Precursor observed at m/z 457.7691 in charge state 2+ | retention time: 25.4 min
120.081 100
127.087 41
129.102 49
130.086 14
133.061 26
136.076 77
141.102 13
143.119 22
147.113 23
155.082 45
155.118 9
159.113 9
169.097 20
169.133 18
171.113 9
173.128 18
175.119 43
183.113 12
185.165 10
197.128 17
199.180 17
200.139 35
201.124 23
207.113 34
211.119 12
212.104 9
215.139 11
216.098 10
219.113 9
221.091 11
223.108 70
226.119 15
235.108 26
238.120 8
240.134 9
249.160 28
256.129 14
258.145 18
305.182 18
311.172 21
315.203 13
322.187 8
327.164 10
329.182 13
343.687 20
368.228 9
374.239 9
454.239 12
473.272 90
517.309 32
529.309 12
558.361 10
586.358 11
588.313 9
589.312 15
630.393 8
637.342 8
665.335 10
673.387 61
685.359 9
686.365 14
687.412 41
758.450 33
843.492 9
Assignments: 129.102: y1-18, 130.086: y1-17, 147.113: y1, 200.139: y2-18, 201.124: y2-17, 305.182: y3, 311.172: b4-18, 329.182: b4, 473.272: y5, 586.358: y6, 673.387: y7, 843.492: y9
Proposed sequence: AGISLPASAK (very strong)
Modifications: none
Molecular formula: C40H71N11O13
Monoisotopic mass: 913.5233 Da
Precursor error: +0.4 ppm
Intensity explained: 25%
Bond coverage: 6 of 9
Protein match: Amino acid transporter heavy chain SLC3A2 (Slc3a2, P10852)
Residues the ladder does not order: G2-I3, P6-A7, S8-A9

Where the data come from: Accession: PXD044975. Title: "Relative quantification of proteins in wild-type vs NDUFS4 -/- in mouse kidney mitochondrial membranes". Source organism: Mus musculus. Peptides were produced with trypsin as the protease. These are HCD spectra acquired on Q Exactive HF.